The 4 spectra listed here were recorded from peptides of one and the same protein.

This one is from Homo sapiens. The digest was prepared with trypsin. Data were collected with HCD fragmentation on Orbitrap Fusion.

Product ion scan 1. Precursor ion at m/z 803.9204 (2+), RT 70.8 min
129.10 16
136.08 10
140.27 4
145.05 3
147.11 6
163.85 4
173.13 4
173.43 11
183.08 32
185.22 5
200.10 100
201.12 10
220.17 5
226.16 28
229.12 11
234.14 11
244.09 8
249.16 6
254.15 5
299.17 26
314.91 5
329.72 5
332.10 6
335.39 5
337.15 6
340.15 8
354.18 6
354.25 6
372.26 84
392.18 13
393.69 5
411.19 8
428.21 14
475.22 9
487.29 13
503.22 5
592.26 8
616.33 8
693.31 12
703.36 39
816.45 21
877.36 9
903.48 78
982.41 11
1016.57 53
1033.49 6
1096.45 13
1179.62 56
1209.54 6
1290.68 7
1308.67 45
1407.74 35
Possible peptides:
1. AQVEYLSISEDPKK - high, 99%
Interpreted peaks:
y1 +K 147.11
y3 +PK 372.26
y4 +D 487.29
y5 +E 616.33
y6 +S 703.36
y7 +I 816.45
y8 +S 903.48
y9 +L 1016.57
y10 +Y 1179.62
y11 +E 1308.67
y12 +V 1407.74
b2 +AQ 200.10
b3 +V 299.17
b4 +E 428.21
y1-H2O 129.10
y3-H2O 354.25
b2-NH3 183.08
b4-NH3 411.19
internal-LS 201.12
internal-PK 226.16
internal-VE 229.12
internal-VEY 392.18
immonium Y 136.08

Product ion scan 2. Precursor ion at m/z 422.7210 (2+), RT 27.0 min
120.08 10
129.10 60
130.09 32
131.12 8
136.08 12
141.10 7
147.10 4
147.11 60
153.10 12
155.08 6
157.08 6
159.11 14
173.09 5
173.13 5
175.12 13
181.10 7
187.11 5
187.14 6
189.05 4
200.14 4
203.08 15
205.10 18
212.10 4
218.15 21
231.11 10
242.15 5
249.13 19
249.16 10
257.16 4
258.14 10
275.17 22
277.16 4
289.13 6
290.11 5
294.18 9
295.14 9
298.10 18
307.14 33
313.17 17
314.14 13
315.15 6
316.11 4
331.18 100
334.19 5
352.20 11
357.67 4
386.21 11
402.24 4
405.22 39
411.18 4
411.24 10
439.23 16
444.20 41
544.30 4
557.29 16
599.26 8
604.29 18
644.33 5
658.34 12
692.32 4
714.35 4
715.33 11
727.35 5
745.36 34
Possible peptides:
1. VSTLHC(+57.02)K - high, 99%
Interpreted peaks:
y1 +K 147.11
y2 +C(+57.02) 307.14
y3 +H 444.20
y4 +L 557.29
y5 +T 658.34
y6 +S 745.36
b2 +VS 187.11
y1-H2O 129.10
y1-NH3 130.09
y2-H2O 289.13
y2-NH3 290.11
y6-H2O 727.35
a2 159.11
internal-TLH-H2O 334.19
internal-TLH 352.20
internal-LHC(+57.02) 411.18
internal-STLH 439.23

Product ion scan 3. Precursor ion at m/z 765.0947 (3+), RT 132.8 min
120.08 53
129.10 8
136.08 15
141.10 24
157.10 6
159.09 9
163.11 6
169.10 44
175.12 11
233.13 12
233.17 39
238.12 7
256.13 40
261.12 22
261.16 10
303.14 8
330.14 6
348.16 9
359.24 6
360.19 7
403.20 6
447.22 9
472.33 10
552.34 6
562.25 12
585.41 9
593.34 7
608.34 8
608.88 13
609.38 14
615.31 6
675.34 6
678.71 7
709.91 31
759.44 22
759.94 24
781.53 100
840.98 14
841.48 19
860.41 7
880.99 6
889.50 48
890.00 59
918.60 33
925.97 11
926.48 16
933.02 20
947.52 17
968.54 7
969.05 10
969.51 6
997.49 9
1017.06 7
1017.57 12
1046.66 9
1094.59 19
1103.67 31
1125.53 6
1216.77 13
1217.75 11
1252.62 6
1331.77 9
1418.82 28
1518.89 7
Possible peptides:
1. FLPASPYVSDLGQHPVLLALR - high, 99%
Interpreted peaks:
y1 +R 175.12
y3 +AL 359.24
y4 +L 472.33
y5 +L 585.41
y7 +PV 781.53
y8 +H 918.60
y9 +Q 1046.66
y10 +G 1103.67
y10++ 552.34
y11 +L 1216.77
y11++ 608.88
y12 +D 1331.77
y13 +S 1418.82
y13++ 709.91
y14++ +V 759.44
y15++ +Y 840.98
y16++ +P 889.50
y17++ +S 933.02
y18++ +A 968.54
y19++ +P 1017.06
b2 +FL 261.16
y16-NH3++ 880.99
a2 233.17
internal-PA-CO 141.10
internal-PA 169.10
internal-PY-CO 233.13
internal-PAS-H2O 238.12
internal-PAS 256.13
internal-PY 261.12
internal-SPY-H2O 330.14
internal-SPY 348.16
internal-PYV 360.19
internal-SPYV 447.22
internal-PYVSD 562.25
internal-PASPYV 615.31
internal-PYVSDL 675.34
immonium F 120.08
immonium Y 136.08
y11++ isotope 609.38
y14++ isotope 759.94
y16++ isotope 890.00
y18++ isotope 969.05
y19++ isotope 1017.57

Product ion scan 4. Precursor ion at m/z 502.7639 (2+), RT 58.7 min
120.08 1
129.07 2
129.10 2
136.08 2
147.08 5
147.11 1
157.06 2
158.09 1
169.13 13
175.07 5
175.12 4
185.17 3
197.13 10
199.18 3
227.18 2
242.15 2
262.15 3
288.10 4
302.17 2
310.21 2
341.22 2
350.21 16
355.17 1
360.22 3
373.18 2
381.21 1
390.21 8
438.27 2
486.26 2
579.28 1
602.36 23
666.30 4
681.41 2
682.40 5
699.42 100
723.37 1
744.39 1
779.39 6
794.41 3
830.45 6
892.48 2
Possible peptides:
1. SSMPVIQSR - high, 99%
Interpreted peaks:
y1 +R 175.12
y2 +S 262.15
y3 +Q 390.21
y5 +VI 602.36
y6 +P 699.42
y6++ 350.21
y7 +M 830.45
b2 +SS 175.07
y1-NH3 158.09
y3-NH3 373.18
y4-NH3 486.26
y6-H2O 681.41
b2-H2O 157.06
b3-H2O 288.10
a2 147.08
internal-PV-CO 169.13
internal-PV 197.13
internal-IQ 242.15
internal-PVI 310.21
internal-VIQ 341.22
internal-PVIQ 438.27

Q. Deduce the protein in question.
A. Protein MMS22-like (MMS22L, Q6ZRQ5).

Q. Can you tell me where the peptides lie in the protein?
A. VSTLHCK (116-122), SSMPVIQSR (337-345), AQVEYLSISEDPKK (873-886), FLPASPYVSDLGQHPVLLALR (1034-1054).

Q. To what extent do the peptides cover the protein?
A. 51 of 1243 residues (4%).